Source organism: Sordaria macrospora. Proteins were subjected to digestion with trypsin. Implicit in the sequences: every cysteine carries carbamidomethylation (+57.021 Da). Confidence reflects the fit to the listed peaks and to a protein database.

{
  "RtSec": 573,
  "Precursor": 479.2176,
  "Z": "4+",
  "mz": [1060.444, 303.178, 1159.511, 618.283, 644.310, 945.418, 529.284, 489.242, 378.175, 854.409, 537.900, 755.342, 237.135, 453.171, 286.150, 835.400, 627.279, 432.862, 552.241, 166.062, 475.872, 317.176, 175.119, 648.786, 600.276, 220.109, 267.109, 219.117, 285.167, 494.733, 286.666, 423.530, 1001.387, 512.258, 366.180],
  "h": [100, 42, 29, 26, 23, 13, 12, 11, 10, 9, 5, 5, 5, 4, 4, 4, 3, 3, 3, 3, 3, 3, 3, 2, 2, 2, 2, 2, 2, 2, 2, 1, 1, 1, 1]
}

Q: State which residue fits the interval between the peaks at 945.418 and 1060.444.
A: Gap of 115.026 observed, consistent with residue mass 115.027 for aspartate (D).

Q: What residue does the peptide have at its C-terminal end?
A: R (arginine).

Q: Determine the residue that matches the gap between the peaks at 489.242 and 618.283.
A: With a residue mass of 129.043, glutamate (E) matches the gap of 129.041.

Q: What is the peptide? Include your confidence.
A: {"RRTDDWDDVHEADQR": "99%"}

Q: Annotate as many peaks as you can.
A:
ion	m/z
y1	175.119
internal VH	237.135
internal HE	267.109
y2-H2O	285.167
y2-NH3	286.150
y2	303.178
y6^2	378.175
b10^3	432.862
internal HEAD	453.171
b11^3	475.872
y4	489.242
b4-NH3	512.258
b4	529.284
b13^3	537.900
y5-H2O	600.276
y5	618.283
b5-NH3	627.279
b5	644.310
b10^2	648.786
y6	755.342
y7	854.409
b7	945.418
b8	1060.444
b9	1159.511

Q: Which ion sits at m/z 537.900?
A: The peak at m/z 537.900 is assigned to b13^3, which represents the first 13 residues (RRTDDWDDVHEAD), charge 3+.

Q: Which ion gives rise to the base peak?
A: The ion b8 accounts for m/z 1060.444: the first 8 residues (RRTDDWDD), charge 1+.

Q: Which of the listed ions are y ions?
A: y1, y2, y4, y5, y6 and y7.

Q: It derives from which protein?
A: non-specific serine/threonine protein kinase (SMACR_02921, A0A8S8ZXD3), residues 664 to 678.